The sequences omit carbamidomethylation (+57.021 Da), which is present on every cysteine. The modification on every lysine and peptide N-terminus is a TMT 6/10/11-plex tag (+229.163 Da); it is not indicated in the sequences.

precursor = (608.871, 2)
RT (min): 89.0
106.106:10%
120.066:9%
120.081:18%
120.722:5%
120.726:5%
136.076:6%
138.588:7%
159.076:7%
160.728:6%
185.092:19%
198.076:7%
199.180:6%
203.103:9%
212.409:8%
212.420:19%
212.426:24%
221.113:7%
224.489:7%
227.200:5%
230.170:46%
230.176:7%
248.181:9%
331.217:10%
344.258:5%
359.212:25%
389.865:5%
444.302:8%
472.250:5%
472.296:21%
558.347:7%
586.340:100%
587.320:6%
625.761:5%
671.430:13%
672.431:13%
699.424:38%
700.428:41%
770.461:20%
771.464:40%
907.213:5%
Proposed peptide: EINIALLTT 0.99
Chemical formula: C52[13C]4H98N11[15N]O17; Intensity explained: 51%; Backbone bonds with an ion: 7 of 8; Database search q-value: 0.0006
Fragment matches: 120.066 (y1+), 221.113 (y2+), 359.212 (b1+), 472.296 (b2+), 586.340 (b3+), 699.424 (b4+), 770.461 (b5+), 203.103 (y2-H2O+), 331.217 (a1+), 444.302 (a2+), 558.347 (a3+), 671.430 (a4+), 230.170 (cleaved tag)

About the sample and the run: Biological source: Drosophila melanogaster. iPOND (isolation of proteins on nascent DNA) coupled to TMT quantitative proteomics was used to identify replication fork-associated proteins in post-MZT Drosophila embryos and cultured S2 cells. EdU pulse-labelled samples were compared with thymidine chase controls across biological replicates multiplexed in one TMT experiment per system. Experimental condition: material: whole embryos; time: 3-5 h after egg laying (post-MZT); extract: iPOND streptavidin pull-down of EdU-labelled nascent chromatin; multiplexed conditions: EdU pulse and thymidine chase replicates. Digestion protease: trypsin. MS/MS fragmentation: HCD.